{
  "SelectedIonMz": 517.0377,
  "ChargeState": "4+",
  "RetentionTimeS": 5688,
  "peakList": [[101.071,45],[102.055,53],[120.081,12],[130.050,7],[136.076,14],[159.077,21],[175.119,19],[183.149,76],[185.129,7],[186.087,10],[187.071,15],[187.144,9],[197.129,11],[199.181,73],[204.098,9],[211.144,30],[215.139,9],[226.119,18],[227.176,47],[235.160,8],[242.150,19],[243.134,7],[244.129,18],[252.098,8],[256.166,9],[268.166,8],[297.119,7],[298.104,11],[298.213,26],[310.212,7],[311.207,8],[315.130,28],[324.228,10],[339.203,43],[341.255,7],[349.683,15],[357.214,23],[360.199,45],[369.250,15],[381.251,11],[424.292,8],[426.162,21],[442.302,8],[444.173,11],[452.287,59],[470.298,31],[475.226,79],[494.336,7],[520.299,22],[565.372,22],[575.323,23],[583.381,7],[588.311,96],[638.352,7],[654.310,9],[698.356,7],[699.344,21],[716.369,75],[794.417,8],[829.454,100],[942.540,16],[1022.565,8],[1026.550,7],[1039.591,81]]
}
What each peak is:
829.45	y7
588.31	y5
1039.59	y9
475.23	y4
183.15	int PI-CO
716.37	y6
199.18	a2
452.29	b5-H2O
102.06	immonium E
227.18	b2
101.07	immonium Q
360.20	y3
339.20	int QPI
470.30	b5
211.14	int PI
315.13	int N(deam)AQ
298.21	b3
575.32	y10-H2O++
357.21	int IAAT
565.37	b6-H2O
520.30	y9++
699.34	y6-NH3
159.08	int N(deam)A-CO
175.12	y1
242.15	int LQ
226.12	int QP
244.13	int AAT
942.54	y8
187.07	int N(deam)A
369.25	b4
349.68	y6-H2O++
444.17	int EN(deam)AQ
197.13	int TI-H2O
324.23	int PIL
186.09	int NA
256.17	int IAA
187.14	int TI-CO
215.14	int TI
1022.57	y9-NH3
442.30	a5
341.26	a4
1026.55	b10
698.36	y6-H2O
583.38	b6
243.13	int IE
185.13	int IA
Sequence: IIAATIEN(deam)AQPILQIDNAR - likely, 65% / IIAATIENAQ(deam)PILQIDNAR - long shot, 35%
Source protein: Keratin, type I cytoskeletal 16 (KRT16, P08779); Taxon: Homo sapiens; Neutral mass: 2064.122 Da

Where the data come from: organism=Homo sapiens. Recorded for this sample: material: saliva; clinical group: healthy; fraction: 1. Digestion enzyme: trypsin. Fragmentation technique: HCD.